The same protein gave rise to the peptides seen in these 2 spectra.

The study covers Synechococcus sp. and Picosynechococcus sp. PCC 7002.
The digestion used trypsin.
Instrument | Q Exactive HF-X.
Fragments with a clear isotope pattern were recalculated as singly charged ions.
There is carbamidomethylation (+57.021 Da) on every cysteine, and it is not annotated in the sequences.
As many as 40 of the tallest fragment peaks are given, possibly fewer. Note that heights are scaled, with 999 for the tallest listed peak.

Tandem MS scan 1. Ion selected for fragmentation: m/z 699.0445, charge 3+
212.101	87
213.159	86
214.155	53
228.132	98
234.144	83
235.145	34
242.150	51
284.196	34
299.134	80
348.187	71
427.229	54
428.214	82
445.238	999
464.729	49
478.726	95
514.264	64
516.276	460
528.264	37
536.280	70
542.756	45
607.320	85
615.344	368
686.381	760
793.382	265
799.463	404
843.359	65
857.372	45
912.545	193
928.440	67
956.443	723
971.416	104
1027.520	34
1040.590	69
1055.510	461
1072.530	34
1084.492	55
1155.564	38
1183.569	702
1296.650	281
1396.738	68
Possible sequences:
1) VLADHAGEYVQLIAVAPNSK | 99%
Explained peaks:
212.10	internal PN
213.16	b2
214.16	internal QL-CO
228.13	internal VQ
234.14	y2
242.15	internal QL
284.20	b3
299.13	internal PNS
348.19	y3
427.23	y4-H2O
428.21	y4-NH3
445.24	y4
478.73	b9 2+
516.28	y5
528.26	b10 2+
536.28	b5
607.32	b6
615.34	y6
686.38	y7
793.38	b8
799.46	y8
912.55	y9
956.44	b9
1027.52	a10
1055.51	b10
1183.57	b11
1296.65	b12

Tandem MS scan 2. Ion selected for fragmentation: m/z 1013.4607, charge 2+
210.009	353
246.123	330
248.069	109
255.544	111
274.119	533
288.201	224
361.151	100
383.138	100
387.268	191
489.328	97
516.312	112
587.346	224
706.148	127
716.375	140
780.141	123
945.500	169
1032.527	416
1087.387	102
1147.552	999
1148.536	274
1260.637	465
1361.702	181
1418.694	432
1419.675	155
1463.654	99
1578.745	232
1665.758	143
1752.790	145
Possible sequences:
1) SWSSCGTIDSTQEAEVLR | 99%
Explained peaks:
246.12	a2
248.07	internal SC
274.12	b2
288.20	y2
361.15	b3
387.27	y3
516.31	y4
587.35	y5
945.50	y8
1032.53	y9
1147.55	y10
1260.64	y11
1361.70	y12
1418.69	y13
1578.75	y14
1665.76	y15
1752.79	y16

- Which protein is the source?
  Carboxysome assembly protein CcmM (ccmM, O30711, Picosynechococcus sp.).

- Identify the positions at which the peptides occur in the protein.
  VLADHAGEYVQLIAVAPNSK (284-303), SWSSCGTIDSTQEAEVLR (609-626).

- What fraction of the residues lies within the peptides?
  Together they cover 38 out of 661 residues (6%).